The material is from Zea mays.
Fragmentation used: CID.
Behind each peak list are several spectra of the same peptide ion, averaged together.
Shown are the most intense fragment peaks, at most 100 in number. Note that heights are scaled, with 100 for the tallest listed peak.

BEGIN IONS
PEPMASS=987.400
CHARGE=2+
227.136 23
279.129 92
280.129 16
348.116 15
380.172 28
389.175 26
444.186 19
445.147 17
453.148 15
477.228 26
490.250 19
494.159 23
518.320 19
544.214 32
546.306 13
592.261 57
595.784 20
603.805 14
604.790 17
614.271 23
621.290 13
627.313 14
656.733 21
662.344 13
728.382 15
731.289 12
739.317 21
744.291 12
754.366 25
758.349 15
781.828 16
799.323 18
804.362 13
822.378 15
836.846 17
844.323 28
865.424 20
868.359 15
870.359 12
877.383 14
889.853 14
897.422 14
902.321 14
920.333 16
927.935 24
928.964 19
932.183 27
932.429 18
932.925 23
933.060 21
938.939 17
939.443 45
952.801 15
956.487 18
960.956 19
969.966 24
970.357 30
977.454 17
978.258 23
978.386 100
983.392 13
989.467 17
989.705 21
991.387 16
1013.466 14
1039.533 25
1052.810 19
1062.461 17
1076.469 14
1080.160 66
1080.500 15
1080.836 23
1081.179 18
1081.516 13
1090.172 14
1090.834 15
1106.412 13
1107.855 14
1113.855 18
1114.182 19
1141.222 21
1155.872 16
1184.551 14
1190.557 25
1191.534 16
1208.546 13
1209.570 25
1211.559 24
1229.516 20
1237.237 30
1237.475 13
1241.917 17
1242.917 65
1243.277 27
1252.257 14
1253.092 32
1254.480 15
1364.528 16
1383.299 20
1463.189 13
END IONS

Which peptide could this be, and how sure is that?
{"GGAVEEADDFDEFDPTPY": "99%"}

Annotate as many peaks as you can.
mz,ion
279.129,y2
280.129,y2+i
380.172,y3
445.147,internal EEAD
477.228,y4
592.261,y5
614.271,b7
739.317,y6
844.323,b9
868.359,y7
978.386,p-H2O²⁺
983.392,y8
991.387,b10
1106.412,b11
1364.528,b13-H2O